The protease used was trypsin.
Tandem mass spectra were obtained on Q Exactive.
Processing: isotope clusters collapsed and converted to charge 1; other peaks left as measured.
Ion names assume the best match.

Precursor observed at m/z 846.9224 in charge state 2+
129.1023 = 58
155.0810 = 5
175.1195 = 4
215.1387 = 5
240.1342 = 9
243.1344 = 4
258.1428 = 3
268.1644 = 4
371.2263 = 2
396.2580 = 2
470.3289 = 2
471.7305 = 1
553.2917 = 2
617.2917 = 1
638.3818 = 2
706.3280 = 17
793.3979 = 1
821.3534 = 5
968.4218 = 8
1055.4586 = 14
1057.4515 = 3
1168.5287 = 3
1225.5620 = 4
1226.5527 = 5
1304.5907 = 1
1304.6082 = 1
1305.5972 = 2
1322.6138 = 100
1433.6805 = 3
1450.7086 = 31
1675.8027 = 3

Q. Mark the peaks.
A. 155.0810 int(PG); 175.1195 y1; 215.1387 a2; 240.1342 int(EK-H2O); 243.1344 b2; 258.1428 int(EK); 268.1644 int(PGL); 371.2263 b3; 396.2580 int(KPGL); 617.2917 int(PGLSFD); 638.3818 b6; 706.3280 y6; 821.3534 y7; 968.4218 y8; 1055.4586 y9; 1168.5287 y10; 1225.5620 y11; 1304.6082 y12-H2O; 1305.5972 y12-NH3; 1322.6138 y12; 1433.6805 y13-NH3; 1450.7086 y13

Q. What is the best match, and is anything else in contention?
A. LEKPGLSFDGNTC[Carbamidomethyl]VR
Certainty: 99%

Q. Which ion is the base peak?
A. That peak, m/z 1322.6138, is y12: the last 12 residues (PGLSFDGNTCVR), charge 1+.

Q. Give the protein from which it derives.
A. MAM domain-containing protein (NEMVEDRAFT_v1g207188, A7S5N4), residues 150 to 164.

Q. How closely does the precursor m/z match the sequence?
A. Error in ppm: +0.1 (calculated m/z 846.9223).